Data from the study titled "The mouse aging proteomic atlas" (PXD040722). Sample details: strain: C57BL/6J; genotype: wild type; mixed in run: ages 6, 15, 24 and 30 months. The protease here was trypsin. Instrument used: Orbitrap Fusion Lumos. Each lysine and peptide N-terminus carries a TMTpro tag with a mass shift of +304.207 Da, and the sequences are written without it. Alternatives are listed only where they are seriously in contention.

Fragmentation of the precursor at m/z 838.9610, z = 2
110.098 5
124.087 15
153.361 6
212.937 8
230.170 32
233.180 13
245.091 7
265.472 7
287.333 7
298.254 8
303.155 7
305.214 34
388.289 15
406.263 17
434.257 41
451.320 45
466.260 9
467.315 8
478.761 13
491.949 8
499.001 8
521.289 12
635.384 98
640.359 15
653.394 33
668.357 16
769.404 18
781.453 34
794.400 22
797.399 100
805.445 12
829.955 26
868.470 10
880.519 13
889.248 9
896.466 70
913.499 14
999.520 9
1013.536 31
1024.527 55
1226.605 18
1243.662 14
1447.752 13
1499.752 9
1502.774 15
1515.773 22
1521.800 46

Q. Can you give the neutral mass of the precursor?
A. Taking the proton mass 1.00728 off the m/z and then multiplying by 2 gives 1675.907 Da.

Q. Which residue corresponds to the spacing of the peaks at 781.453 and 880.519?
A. The step is 99.066; valine (V) has residue mass 99.068 and matches it.

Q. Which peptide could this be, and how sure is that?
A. {"ESFEVQW(+15.99)K": "90%"}

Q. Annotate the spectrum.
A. 305.214 = whole tag; 406.263 = a1; 434.257 = b1; 451.320 = y1; 521.289 = b2; 635.384 = y2-H2O; 640.359 = a3; 653.394 = y2; 668.357 = b3; 769.404 = a4; 781.453 = y3; 797.399 = b4; 829.955 = precursor-H2O++; 868.470 = a5; 880.519 = y4; 896.466 = b5; 1024.527 = b6; 1226.605 = b7; 1243.662 = y7

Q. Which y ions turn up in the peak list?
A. y1, y2, y3, y4 and y7.